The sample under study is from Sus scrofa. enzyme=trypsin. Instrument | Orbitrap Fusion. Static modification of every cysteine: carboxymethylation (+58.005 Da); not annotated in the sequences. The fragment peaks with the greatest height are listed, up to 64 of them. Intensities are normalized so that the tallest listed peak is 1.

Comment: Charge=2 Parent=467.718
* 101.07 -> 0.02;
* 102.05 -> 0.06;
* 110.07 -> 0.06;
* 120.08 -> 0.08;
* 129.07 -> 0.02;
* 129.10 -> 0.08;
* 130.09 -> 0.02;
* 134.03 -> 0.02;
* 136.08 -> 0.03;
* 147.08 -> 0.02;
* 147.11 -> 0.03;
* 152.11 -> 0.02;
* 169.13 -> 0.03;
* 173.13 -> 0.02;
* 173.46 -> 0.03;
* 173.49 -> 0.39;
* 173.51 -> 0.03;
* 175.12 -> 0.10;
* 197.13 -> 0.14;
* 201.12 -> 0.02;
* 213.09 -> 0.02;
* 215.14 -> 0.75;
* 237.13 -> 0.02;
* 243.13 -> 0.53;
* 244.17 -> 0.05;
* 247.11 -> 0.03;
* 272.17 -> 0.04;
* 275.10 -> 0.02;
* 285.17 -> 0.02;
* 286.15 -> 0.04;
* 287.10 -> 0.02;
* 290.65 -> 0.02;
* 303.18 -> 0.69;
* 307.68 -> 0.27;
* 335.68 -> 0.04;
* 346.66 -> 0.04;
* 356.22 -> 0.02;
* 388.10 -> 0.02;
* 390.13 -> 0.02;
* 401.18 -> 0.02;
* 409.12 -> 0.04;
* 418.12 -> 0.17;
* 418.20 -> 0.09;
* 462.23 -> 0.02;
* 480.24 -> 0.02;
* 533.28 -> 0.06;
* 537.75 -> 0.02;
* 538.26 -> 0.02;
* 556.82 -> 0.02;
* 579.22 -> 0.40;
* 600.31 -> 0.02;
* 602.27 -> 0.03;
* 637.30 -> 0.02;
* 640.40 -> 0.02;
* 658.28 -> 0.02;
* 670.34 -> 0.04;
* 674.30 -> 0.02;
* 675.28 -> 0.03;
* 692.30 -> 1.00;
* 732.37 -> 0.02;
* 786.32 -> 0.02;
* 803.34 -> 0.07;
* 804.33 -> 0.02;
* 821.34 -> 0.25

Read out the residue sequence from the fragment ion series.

Precursor m/z = 467.718, charge = 2+, neutral mass = 933.421 Da.

The y ladder begins at 19.018 (water plus a proton) and is read from the C-terminus:
y1 175.12: +156.10 = R
y2 303.18: +128.06 = Q
y3 418.20: +115.02 = D
y4 579.22: +161.02 = C(+58.01)
y5 692.30: +113.08 = L/I
y6 821.34: +129.04 = E
The gap from the last y ion to the whole peptide (MH+) is 113.09, which corresponds to L/I

b ladder from the N-terminus, baseline proton = 1.007:
b2 243.13: +242.12 = possibly E + L/I, or K + N
b3 356.22: +113.09 = L/I

Match = LELCDQR, mass (calc.) = 933.423 Da. The ladders do not distinguish L from I.

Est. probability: 99%
Matched peaks:
- 101.07: Q immonium
- 102.05: E immonium
- 175.12: y1
- 215.14: a2
- 243.13: b2
- 247.11: int(LC-CO)
- 275.10: int(LC)
- 285.17: y2-H2O
- 286.15: y2-NH3
- 303.18: y2
- 346.66: y5 2+
- 356.22: b3
- 390.13: int(LCD)
- 401.18: y3-NH3
- 418.20: y3
- 579.22: y4
- 674.30: y5-H2O
- 675.28: y5-NH3
- 692.30: y5
- 803.34: y6-H2O
- 821.34: y6